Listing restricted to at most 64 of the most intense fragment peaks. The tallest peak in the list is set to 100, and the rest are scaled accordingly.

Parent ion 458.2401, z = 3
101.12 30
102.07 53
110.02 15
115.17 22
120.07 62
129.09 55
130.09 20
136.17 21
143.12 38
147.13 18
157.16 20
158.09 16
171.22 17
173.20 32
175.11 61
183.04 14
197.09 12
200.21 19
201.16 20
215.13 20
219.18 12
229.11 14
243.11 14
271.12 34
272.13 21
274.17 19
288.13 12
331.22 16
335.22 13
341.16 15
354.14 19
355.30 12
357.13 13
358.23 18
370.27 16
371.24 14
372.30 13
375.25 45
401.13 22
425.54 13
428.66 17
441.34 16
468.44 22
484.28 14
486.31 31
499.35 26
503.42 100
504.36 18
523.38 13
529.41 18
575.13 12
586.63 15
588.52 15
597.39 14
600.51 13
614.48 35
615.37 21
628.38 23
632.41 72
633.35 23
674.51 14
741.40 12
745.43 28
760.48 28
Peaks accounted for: 175.11 y(1)+ | 274.17 y(2)+ | 375.25 y(3)+ | 503.42 y(4)+ | 632.41 y(5)+ | 745.43 y(6)+ | 143.12 b(2)+ | 271.12 b(3)+ | 370.27 b(4)+ | 499.35 b(5)+ | 628.38 b(6)+ | 741.40 b(7)+ | 157.16 y(1)-H2O+ | 358.23 y(3)-NH3+ | 486.31 y(4)-NH3+ | 115.17 a(2)+ | 504.36 y(4)+ M+1 | 633.35 y(5)+ M+1
Proposed peptide: AAQVEELEQTVR - very high, 99%
PTMs: none
Chemical formula: C57H97N17O22
Precursor mass error: -0.7 ppm
Explained intensity: 40%
Cleavages seen: 10 of 11
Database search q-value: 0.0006
Protein match: Proteophosphoglycan PPG1 (PPG1, A0A125YQC7)
Position in protein: 886-897
Protein's organism: Toxoplasma gondii

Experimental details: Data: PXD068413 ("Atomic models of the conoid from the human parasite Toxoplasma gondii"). Material from Toxoplasma gondii was analysed. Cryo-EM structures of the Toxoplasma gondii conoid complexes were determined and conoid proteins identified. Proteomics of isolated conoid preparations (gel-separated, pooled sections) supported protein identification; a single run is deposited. Proteins were digested with trypsin. Recorded on Orbitrap Eclipse. Fragment tolerance: 0.5 m/z.